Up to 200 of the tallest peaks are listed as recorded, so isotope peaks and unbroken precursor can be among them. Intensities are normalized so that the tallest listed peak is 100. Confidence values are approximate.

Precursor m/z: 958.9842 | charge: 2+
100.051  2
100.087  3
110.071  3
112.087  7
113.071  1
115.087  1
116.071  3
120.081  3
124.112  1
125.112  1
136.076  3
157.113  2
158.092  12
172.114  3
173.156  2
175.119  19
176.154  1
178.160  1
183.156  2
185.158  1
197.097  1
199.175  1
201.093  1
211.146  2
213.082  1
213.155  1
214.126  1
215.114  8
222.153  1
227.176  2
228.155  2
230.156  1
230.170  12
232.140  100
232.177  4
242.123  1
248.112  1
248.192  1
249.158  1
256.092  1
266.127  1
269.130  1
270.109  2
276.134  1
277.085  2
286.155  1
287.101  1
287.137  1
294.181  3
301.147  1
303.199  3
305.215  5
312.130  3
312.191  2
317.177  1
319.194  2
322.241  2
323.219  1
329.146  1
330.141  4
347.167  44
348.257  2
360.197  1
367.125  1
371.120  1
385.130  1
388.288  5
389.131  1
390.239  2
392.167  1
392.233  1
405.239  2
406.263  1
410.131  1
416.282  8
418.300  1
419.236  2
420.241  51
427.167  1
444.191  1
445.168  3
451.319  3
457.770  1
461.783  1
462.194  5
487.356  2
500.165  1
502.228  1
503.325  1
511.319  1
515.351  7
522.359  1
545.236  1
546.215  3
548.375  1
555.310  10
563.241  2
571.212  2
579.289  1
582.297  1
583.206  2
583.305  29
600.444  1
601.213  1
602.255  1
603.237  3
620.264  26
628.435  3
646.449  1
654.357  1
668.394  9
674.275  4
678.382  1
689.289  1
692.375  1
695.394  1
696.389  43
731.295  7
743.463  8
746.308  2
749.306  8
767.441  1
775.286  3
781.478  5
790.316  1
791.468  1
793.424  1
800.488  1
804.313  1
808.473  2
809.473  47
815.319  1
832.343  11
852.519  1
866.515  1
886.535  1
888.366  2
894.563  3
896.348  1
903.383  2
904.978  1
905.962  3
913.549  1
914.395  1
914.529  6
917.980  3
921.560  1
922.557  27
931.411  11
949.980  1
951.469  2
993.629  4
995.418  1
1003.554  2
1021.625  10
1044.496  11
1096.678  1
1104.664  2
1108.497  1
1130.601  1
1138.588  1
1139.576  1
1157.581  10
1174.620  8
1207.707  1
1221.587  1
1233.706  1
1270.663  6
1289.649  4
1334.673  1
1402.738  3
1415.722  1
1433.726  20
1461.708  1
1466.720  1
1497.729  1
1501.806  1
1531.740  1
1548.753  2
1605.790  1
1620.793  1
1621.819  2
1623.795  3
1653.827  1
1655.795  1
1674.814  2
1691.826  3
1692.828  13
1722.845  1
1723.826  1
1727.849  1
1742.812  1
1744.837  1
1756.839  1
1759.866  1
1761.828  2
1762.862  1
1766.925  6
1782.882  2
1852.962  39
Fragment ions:
- 175.119: y(1)
- 232.140: y(2)
- 347.167: y(3)
- 462.194: y(4)
- 563.241: y(5)
- 620.264: y(6)
- 749.306: y(7)
- 896.348: y(8)
- 995.418: y(9)
- 1108.497: y(10)
- 1221.587: y(11)
- 1334.673: y(12)
- 1497.729: y(13)
- 420.241: b(1)
- 583.305: b(2)
- 696.389: b(3)
- 809.473: b(4)
- 922.557: b(5)
- 1021.625: b(6)
- 158.092: y(1)-NH3
- 215.114: y(2)-NH3
- 330.141: y(3)-NH3
- 445.168: y(4)-NH3
- 545.236: y(5)-H2O
- 546.215: y(5)-NH3
- 602.255: y(6)-H2O
- 603.237: y(6)-NH3
- 731.295: y(7)-H2O
- 832.343: y(8)-CH4SO
- 931.411: y(9)-CH4SO
- 1044.496: y(10)-CH4SO
- 1157.581: y(11)-CH4SO
- 1270.663: y(12)-CH4SO
- 1433.726: y(13)-CH4SO
- 678.382: b(3)-H2O
- 791.468: b(4)-H2O
- 1104.664: b(7)-CH4SO
- 1233.706: b(8)-CH4SO
- 1621.819: b(12)-CH4SO
- 555.310: a(2)
- 668.394: a(3)
- 781.478: a(4)
- 894.563: a(5)
- 993.629: a(6)
- 949.980: precursor-H2O^2
- 227.176: internal LL
- 277.085: internal M[Oxidation]E
- 360.197: internal LVM[Oxidation]
- 389.131: internal GTDD
- 390.239: internal YLL
- 503.325: internal YLLL
- 112.087: immonium R-NH3
- 136.076: immonium Y
- 305.215: cleaved tag
Suggested sequence: [TMTpro]-DYLLLVM[Oxidation]EGTDDGR
Confidence: 99%
Modified residues: a TMTpro tag on the N-terminus and oxidation on M7 | Monoisotopic mass: 1915.9522 Da | Share of listed intensity explained: 66% | Cleavages seen: 13 of 13 | Protein match: Adipocyte plasma membrane-associated protein (APMAP, Q9HDC9) | Position in protein: 225-238 | Species: Homo sapiens | Order taken from the database: none

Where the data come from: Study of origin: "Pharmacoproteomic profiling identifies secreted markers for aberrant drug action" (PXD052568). This sample is of Homo sapiens origin. Sample conditions: strain: HepaRG. The sample was digested using trypsin.